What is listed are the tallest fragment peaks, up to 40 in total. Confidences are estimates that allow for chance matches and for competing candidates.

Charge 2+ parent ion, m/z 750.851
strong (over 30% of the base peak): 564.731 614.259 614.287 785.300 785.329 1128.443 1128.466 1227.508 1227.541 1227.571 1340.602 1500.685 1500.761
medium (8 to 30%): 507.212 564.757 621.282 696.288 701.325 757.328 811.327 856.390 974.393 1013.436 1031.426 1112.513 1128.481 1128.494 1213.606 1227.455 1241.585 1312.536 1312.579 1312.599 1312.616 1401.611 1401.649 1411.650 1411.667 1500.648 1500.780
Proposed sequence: VPGYDASGHVEDLAA [90%]
Modifications: none
Chemical formula: C65H97N17O24
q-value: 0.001
Peak assignments: 614.259 is b12++, 701.325 is y14++, 1112.513 is b11, 1227.541 is b12, 1312.616 is a13, 1340.602 is b13, 1401.611 is y14, 1411.650 is b14

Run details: The sample was prepared from Homo sapiens. Conditions of this sample: run type: fraction series; strain: IHW09090; material: HLA-homozygous B lymphoblastoid cells; medium: RPMI with 15% fetal bovine serum and sodium pyruvate; extract: HLA-DQ-bound peptides (SPVL3 antibody affinity eluate); fraction: RP-HPLC fraction 19. Note that the peptides were measured with no protease digestion. For these measurements the instrument was TripleTOF 5600.